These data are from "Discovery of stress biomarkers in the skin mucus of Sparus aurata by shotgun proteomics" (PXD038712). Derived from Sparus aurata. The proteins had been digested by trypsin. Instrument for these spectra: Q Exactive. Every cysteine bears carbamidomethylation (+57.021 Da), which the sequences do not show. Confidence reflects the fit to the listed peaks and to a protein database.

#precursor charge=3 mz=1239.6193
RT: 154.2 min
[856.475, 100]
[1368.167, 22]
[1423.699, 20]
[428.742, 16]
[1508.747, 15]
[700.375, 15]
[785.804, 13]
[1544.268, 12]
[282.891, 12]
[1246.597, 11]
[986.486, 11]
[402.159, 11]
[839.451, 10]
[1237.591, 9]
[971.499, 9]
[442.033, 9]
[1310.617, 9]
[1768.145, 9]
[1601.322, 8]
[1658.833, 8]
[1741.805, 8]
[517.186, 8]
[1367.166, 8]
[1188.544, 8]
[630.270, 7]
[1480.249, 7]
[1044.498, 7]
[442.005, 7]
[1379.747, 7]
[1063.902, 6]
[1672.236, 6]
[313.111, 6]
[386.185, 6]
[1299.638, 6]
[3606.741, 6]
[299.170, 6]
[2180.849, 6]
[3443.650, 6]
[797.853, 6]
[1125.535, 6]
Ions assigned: 856.48 (y7) | 428.74 (y7^2) | 971.50 (y8 +D) | 986.49 (y18^2) | 1125.54 (y20^2 +YD) | 1310.62 (y23^2 +EQI) | 1367.17 (y24^2 +L) | 1423.70 (y25^2 +L) | 1480.25 (y26^2 +L) | 1508.75 (y27^2 +G) | 1544.27 (y28^2 +A) | 402.16 (b4) | 517.19 (b5 +D) | 630.27 (b6 +L) | 839.45 (y7-NH3) | 1237.59 (y22-NH3^2) | 313.11 (b3-H2O)
Rank 1: DTNADLAGLLLEQIYDNAMITAGLNDDPRPMISR (0.90)
PTMs: none; Formula: C158H258N44O55S2; Error: +4.7 ppm; Matched intensity: 57%; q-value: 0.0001; Protein: Heat shock protein 75 kDa, mitochondrial (TRAP1, A0A671Y389); Residues: 694-727; Taxon: Sparus aurata; Neutral mass: 3715.836 Da; Stretches of unproven order: D1-A4, E12-I14, Y15-D16, N17-D26, P28-R34